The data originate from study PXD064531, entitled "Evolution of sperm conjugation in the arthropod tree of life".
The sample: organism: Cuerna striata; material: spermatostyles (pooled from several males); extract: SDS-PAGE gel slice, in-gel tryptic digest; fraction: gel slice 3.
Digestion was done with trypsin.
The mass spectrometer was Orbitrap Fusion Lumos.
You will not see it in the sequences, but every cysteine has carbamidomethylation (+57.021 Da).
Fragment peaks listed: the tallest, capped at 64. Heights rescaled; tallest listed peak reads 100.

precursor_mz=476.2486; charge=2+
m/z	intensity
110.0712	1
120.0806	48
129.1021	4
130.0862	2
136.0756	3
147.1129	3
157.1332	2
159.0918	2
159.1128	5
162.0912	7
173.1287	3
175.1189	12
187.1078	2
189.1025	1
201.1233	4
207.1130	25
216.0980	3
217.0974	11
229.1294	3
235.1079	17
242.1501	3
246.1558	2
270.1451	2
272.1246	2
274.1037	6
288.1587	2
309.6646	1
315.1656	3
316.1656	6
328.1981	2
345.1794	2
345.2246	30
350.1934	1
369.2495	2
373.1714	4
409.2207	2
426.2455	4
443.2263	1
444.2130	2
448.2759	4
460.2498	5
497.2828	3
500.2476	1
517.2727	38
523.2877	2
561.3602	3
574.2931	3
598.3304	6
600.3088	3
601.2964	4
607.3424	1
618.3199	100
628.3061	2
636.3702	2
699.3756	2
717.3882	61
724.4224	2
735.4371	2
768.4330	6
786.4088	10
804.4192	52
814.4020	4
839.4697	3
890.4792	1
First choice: FSVTGDVAR
Estimated confidence: firm, 99%
Mods: none | Error: +0.5 ppm | Matched intensity: 83% | Cleavages seen: 8 of 8 | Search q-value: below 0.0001 | Source protein: Catalase core domain-containing protein (g.15372, A0A1B6G2X4) | Protein positions: 112-120 | Order not shown by the fragments: none
What each peak is:
175.1189	y1
246.1558	y2
345.2246	y3
460.2498	y4
517.2727	y5
618.3199	y6
309.6646	y6²⁺
717.3882	y7
804.4192	y8
235.1079	b2
229.1294	y2-NH3
328.1981	y3-NH3
443.2263	y4-NH3
500.2476	y5-NH3
600.3088	y6-H2O
601.2964	y6-NH3
699.3756	y7-H2O
350.1934	y7-H2O²⁺
786.4088	y8-H2O
217.0974	b2-H2O
316.1656	b3-H2O
207.1130	a2
159.1128	internal SV-CO
173.1287	internal VT-CO
187.1078	internal SV
201.1233	internal VT
272.1246	internal GDV
274.1037	internal TGD
345.1794	internal SVTG
373.1714	internal VTGD
120.0806	immonium F